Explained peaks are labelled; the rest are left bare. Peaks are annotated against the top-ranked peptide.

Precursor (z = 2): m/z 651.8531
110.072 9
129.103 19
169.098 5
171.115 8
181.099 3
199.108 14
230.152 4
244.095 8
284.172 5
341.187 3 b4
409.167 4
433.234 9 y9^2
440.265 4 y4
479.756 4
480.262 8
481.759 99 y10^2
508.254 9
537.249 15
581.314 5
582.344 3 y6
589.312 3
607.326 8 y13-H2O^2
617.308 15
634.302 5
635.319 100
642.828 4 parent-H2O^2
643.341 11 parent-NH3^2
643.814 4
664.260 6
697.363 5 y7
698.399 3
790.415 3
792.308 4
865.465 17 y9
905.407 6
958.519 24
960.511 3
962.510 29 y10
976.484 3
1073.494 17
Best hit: AAPTPPADAAPAPR, probability 90%
PTMs: none; Monoisotopic mass: 1301.6728 Da; Cleavages seen: 5 of 13; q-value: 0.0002; Residues whose order the peaks leave open: A1-T4, P6-A7, P11-R14

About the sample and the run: Conditions of this sample: material: cells; genotype: wild type; treatment: electron donor: ethanol; dose: 20 mM; medium: sulfate basal medium with cobalt and vitamin B12; time: mid-exponential phase. Peptides were generated by digestion with trypsin. Setup: Orbitrap Exploris 480, HCD.